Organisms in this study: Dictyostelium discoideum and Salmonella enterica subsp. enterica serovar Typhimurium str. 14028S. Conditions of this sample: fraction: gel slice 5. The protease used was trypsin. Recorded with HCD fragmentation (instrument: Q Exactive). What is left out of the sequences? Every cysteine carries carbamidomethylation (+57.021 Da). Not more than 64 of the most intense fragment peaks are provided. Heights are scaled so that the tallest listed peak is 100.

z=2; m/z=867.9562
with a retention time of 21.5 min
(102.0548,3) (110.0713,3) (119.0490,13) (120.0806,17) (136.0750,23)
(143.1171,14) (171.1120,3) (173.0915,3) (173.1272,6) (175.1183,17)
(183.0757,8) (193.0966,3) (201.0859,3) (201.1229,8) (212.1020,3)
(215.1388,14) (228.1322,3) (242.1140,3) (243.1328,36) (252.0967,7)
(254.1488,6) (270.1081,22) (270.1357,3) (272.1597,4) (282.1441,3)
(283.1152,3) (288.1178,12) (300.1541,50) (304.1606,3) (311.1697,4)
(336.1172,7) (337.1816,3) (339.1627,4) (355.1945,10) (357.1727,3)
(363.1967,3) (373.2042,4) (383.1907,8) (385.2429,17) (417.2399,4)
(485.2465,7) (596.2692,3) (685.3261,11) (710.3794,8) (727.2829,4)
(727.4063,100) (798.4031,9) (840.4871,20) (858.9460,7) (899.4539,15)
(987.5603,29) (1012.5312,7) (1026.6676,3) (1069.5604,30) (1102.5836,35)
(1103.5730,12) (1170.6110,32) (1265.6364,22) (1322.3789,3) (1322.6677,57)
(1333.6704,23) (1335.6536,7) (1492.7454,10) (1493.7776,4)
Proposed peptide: IEGIGYDFIPNVLER
Estimated confidence: confident, 99%
Monoisotopic mass: 1733.8988 Da
Bond coverage: 11 of 14
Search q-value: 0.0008
Protein match: Cystathionine beta-synthase (cysB, P46794)
Residues: 256-270
Peaks accounted for:
- 102.0548: immonium E
- 120.0806: immonium F
- 136.0750: immonium Y
- 143.1171: internal-GI-CO
- 171.1120: internal-GI
- 175.1183: y1
- 212.1020: internal-PN
- 215.1388: a2
- 228.1322: internal-GIG
- 243.1328: b2
- 272.1597: a3
- 282.1441: b3-H2O
- 300.1541: b3
- 304.1606: y2
- 311.1697: internal-PNV
- 336.1172: internal-GYD
- 357.1727: internal-EGIG
- 417.2399: y3
- 710.3794: y6-NH3
- 727.4063: y6
- 840.4871: y7
- 858.9460: precursor-H2O²⁺
- 987.5603: y8
- 1102.5836: y9
- 1265.6364: y10
- 1322.6677: y11
Likely co-fragmented peptide: EASIYTGITLAEYFR (2+), giving b2 201.0859, b3 288.1178, y3 485.2465, y5 685.3261, y7 899.4539, y9 1069.5604, y10 1170.6110, y11 1333.6704